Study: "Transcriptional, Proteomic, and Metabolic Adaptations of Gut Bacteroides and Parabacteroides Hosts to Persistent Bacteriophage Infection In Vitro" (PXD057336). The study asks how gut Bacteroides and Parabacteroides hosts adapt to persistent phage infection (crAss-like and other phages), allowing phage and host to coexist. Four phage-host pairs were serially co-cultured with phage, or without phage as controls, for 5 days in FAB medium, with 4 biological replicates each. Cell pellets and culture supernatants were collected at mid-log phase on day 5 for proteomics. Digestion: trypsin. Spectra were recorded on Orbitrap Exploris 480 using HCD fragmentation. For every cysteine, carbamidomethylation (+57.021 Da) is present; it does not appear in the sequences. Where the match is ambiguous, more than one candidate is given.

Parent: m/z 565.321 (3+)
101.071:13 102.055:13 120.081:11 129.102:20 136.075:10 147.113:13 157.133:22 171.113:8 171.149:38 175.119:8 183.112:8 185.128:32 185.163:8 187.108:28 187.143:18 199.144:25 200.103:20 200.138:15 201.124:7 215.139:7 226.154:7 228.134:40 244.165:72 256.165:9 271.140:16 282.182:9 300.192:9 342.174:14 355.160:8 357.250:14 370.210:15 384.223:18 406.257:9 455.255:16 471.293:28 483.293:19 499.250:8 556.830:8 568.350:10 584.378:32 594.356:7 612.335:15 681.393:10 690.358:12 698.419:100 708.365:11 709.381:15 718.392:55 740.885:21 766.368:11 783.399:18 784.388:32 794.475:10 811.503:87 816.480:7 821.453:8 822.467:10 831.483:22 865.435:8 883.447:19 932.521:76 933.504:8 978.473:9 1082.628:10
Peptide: IAAQVEN[Deamidated]GVLNINLPK (prob. 0.80)
Measured neutral mass: 1692.941 Da
Explained peaks: {"imm(Q)": 101.071, "imm(E)": 102.055, "y1-H2O": 129.102, "y1": 147.113, "a2": 157.133, "b2": 185.128, "int(AQ)": 200.103, "int(QV-CO)": 200.138, "y2-H2O": 226.154, "int(QV)": 228.134, "y2": 244.165, "b3": 256.165, "int(AAQ)": 271.140, "y3": 357.250, "int(AAQV)": 370.210, "b4": 384.223, "y7^2": 406.257, "y4": 471.293, "b5": 483.293, "y5": 584.378, "b6": 612.335, "y6-NH3": 681.393, "y6": 698.419, "b8-H2O": 766.368, "b8": 784.388, "y7-NH3": 794.475, "y7": 811.503, "b9-H2O": 865.435, "b9": 883.447, "y10": 1082.628}